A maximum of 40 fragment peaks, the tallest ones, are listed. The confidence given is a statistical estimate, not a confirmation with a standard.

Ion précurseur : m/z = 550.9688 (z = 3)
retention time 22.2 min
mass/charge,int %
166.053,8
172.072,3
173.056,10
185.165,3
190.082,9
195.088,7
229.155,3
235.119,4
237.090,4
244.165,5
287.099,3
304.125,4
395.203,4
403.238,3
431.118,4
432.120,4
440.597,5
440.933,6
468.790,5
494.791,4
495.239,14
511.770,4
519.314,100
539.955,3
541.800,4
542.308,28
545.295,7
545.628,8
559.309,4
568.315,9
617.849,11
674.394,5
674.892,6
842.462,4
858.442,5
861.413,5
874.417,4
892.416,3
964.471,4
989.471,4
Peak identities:
mz,ion
172.072,y(2)-H2O
173.056,y(2)-NH3
190.082,y(2)
195.088,b(2)
287.099,y(3)-NH3
304.125,y(3)
395.203,b(4)
511.770,b(10)^2+
545.295,prec-NH3^3+
545.628,prec-NH3^3+ isotope
559.309,b(11)-H2O^2+
568.315,b(11)^2+
617.849,b(12)^2+
674.394,b(13)^2+
674.892,b(13)^2+ isotope
Putative IDs:
  HGTVKAENGKLVINGN (prob. 90%)
Elemental formula: C70H119N23O23
Calculated monoisotopic mass: 1649.8849 Da
Explained intensity: 28%
Cleavages seen: 7 of 15
From protein: Glyceraldehyde-3-phosphate dehydrogenase (GAPDH, P04406)
Protein positions: 57-72
Precursor neutral mass: 1649.885 Da

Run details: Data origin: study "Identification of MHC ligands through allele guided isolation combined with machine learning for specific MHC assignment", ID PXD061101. Sample origin: Homo sapiens. The study tests how the acetonitrile concentration used to elute MHC class I ligands from C18 cartridges changes which ligands are recovered, including modified peptides and allele-specific ligands. Immunoprecipitated MHC eluates from one cell line lysate were split and eluted with 5%, 20%, 35%, 50% acetonitrile or a sequential mix. The data also support a new MHC class I ligand prediction algorithm. Sample conditions: strain: LP-1; material: cell line MHC class I immunopeptides; extract: 20% acetonitrile C18 elution. Undigested sample; no protease applied. The peptide ions were fragmented by HCD; the mass spectrometer was Q Exactive.